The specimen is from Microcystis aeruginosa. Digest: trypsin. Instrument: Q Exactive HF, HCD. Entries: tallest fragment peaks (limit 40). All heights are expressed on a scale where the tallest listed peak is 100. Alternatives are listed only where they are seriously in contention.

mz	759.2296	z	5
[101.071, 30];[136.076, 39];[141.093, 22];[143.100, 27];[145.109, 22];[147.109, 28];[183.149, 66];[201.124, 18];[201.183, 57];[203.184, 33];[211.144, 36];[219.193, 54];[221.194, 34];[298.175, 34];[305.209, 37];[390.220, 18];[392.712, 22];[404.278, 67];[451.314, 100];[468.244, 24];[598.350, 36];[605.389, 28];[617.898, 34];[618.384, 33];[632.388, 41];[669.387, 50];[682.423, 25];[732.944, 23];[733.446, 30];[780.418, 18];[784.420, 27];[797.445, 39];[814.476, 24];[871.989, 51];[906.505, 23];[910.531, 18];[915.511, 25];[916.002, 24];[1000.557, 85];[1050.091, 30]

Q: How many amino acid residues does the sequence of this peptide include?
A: 27 residues.

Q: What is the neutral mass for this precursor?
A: Neutral mass: 3791.112 Da; formula: (m/z − 1.00728) × 5.

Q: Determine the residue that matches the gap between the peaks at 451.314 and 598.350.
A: Gap 147.036: methionine (M) with oxidation, residue mass 147.035.

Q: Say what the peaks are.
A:
y(1) +K[iTRAQ8plex]	451.314
y(2) +M[Oxidation]	598.350
y(3) +A	669.387
y(4) +Q	797.445
y(5) +I	910.531
b(1) +[iTRAQ8plex]-V	404.278
b(3) +LN[Deamidated]	632.388
b(6)²⁺ +GLK[iTRAQ8plex]	617.898
b(7)²⁺ +E	682.423
b(8)²⁺ +T	732.944
b(9)²⁺ +Y	814.476
b(10)²⁺ +N[Deamidated]	871.989
b(11)²⁺ +S	915.511
b(13)²⁺ +LG	1000.557
b(14)²⁺ +V	1050.091
y(3)-CH4SO	605.389
y(4)-CH4SO	733.446
y(4)-NH3	780.418
b(11)-H2O²⁺	906.505
int. PI-CO	183.149
int. SL	201.124
int. PI	211.144
int. PIS	298.175
immonium Q	101.071
immonium Y	136.076
cleaved tag	305.209

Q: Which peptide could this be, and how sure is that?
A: [iTRAQ8plex]-VLN[Deamidated]GLK[iTRAQ8plex]ETYN[Deamidated]SLGVPISSTVQAIQAM[Oxidation]K[iTRAQ8plex]
Chance of being right: 98%
Other candidates: nothing close

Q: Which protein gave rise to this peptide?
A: Allophycocyanin beta subunit (apcB, B0JRU8), residues 108 to 134.

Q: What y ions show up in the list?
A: y1, y2, y3, y4 and y5.